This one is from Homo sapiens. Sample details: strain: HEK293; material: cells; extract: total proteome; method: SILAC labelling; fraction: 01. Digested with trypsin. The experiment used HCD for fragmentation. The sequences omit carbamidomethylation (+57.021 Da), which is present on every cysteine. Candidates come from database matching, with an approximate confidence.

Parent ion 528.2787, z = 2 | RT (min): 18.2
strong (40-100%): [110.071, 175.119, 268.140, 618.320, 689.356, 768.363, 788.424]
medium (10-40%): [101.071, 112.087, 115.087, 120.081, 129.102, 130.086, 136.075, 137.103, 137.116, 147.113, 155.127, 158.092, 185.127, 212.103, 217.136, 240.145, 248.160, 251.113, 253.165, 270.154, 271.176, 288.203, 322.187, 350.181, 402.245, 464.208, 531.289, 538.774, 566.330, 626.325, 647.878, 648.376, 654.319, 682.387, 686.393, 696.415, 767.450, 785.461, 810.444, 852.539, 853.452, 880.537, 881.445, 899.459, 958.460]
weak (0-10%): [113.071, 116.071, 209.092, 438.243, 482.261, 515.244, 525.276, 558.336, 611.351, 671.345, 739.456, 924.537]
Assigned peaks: y1 at 175.119, y7 at 788.424, y6 at 689.356, b7 at 768.363, y5 at 618.320, b2 at 268.140, a8 at 853.452, b3-NH3 at 350.181, b6 at 654.319, y1-NH3 at 158.092, y3 at 402.245, b2-NH3 at 251.113, imm(R-NH3) at 112.087, a2 at 240.145, y2-NH3 at 271.176, y4 at 531.289, imm(Q) at 101.071, b8 at 881.445, y2 at 288.203, a6 at 626.325, b4 at 438.243, b5 at 525.276, y6-H2O at 671.345
Possible peptides:
* [Gln->pyro-Glu]-QRVASENLR, strong, 90%
Monoisotopic mass: 1054.5520 Da | Bonds covered: 7 of 8 | Protein's organism: Homo sapiens | Neutral mass: 1054.543 Da | Residues whose order the peaks leave open: Q1-R2